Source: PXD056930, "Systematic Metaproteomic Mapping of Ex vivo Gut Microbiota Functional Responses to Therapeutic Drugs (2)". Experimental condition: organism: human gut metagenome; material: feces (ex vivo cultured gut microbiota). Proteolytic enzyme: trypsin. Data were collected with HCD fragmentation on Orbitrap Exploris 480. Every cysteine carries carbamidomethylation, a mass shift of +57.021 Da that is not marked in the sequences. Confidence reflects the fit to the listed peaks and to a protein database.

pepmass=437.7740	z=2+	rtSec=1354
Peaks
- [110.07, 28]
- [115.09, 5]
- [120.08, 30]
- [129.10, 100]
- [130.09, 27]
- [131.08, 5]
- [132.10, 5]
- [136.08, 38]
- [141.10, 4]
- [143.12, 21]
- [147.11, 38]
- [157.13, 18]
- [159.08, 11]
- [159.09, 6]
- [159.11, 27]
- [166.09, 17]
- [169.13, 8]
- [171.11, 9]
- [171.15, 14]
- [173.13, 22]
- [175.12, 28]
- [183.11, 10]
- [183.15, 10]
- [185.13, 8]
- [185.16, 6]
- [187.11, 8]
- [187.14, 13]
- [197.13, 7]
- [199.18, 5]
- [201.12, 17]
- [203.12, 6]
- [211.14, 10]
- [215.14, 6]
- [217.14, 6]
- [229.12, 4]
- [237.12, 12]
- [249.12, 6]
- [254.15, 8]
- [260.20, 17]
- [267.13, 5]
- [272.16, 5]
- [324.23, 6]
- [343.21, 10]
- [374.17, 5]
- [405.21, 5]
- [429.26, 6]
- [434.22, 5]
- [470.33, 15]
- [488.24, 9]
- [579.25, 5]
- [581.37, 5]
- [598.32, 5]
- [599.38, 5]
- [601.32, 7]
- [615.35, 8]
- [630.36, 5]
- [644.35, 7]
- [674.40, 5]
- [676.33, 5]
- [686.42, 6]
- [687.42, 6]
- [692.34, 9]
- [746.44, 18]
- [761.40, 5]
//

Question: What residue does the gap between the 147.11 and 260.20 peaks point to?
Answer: Gap: 113.09 | Match: leucine or isoleucine (L/I) | Residue mass: 113.08

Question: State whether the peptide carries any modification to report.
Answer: No, none to report.

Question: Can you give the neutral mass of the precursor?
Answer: 873.533 Da = 2 × (m/z − 1.00728).

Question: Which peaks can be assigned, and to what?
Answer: y1-H2O+ at 129.10 | y1+ at 147.11 | Imm-F at 120.08 | y1-NH3+ at 130.09 | y6+ at 746.44 | y2+ at 260.20 | y4+ at 470.33 | b5+ at 615.35 | internal PIL at 324.23 | precursor-NH3++ at 429.26 | internal FEP at 374.17 | y5-H2O+ at 581.37 | b3+ at 405.21 | y5+ at 599.38 | b5-NH3+ at 598.32

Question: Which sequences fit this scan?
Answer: KFEPILK (prob. 0.98)

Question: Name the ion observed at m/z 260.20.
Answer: The peak at m/z 260.20 is the ion y2+, which here means the last 2 residues (LK), charge 1+.

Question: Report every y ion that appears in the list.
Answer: y1, y2, y4, y5 and y6.